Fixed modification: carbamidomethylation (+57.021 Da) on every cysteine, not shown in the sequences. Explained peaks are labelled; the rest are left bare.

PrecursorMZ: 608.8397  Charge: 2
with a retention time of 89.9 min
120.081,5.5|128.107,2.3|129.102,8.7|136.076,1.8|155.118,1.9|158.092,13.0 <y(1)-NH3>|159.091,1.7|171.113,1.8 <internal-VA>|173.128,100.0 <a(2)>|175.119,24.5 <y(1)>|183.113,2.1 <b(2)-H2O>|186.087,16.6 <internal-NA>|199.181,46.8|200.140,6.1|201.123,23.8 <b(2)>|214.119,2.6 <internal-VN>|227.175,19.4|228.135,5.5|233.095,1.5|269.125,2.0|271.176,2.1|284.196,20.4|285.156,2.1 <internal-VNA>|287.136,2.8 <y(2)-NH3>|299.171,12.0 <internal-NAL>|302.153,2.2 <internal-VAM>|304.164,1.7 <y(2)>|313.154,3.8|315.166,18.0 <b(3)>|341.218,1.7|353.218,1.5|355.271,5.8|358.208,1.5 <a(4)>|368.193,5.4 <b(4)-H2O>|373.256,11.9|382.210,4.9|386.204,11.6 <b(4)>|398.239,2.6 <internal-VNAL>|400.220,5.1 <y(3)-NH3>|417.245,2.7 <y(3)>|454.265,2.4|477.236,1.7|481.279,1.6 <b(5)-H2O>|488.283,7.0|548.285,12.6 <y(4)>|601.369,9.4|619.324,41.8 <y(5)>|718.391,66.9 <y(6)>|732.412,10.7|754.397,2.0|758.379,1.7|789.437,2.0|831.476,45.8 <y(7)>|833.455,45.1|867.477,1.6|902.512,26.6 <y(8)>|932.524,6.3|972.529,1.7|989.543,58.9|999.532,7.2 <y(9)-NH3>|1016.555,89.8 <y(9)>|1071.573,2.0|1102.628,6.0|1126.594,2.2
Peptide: TVNALVAMLER, confident, 99%
Precursor error: +0.2 ppm | Matched intensity: 63% | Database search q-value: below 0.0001 | Order not fixed by the main ion series: T1-V2
Looks chimeric with: LLGVTMLDVVR (2+), giving b(2) 227.175; b(3) 284.196; y(3) 373.256; y(4) 488.283; y(5) 601.369; y(6) 732.412; y(7) 833.455; y(8) 932.524; y(9) 989.543; y(10) 1102.628

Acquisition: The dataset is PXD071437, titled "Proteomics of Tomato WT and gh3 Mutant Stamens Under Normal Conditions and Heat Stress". The sample was sourced from Solanum lycopersicum. The sample: strain: Micro-Tom; material: stamens from 10 mm floral buds. Cleaved with trypsin. Acquired on Q Exactive.